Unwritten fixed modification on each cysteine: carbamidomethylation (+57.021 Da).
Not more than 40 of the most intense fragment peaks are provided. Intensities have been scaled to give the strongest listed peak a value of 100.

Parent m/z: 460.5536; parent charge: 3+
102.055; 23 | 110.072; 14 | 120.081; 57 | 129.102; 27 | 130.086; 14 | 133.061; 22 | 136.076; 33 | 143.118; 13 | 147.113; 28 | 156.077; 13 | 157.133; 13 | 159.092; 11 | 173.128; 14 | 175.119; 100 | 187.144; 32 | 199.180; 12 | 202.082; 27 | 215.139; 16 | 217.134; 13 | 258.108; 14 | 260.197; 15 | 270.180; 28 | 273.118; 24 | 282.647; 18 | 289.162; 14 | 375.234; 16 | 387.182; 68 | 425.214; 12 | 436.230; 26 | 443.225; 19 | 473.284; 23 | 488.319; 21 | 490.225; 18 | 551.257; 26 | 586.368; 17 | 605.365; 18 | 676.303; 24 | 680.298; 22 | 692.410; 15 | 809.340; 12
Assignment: TIAEGVEEDFNR, 0.99
Chemical formula: C58H90N16O23
Calculated mass: 1378.6365 Da
Matched intensity: 37%
Cleavages seen: 7 of 11
Protein: Paramyosin (PSYICH_LOCUS13448, A0A9P0GJG3)
Taxon: Psylliodes chrysocephalus
Neutral mass: 1378.639 Da
Explained peaks:
y1	175.119
y2	289.162
y3	436.230
y4	551.257
y5	680.298
y6	809.340
b2	215.139
a2	187.144
int(AEG)	258.108
Imm-E	102.055
Imm-F	120.081

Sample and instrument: Organism: Psylliodes chrysocephalus. The proteins underwent trypsin digestion. Fragmentation was carried out by HCD, with Q Exactive as the instrument.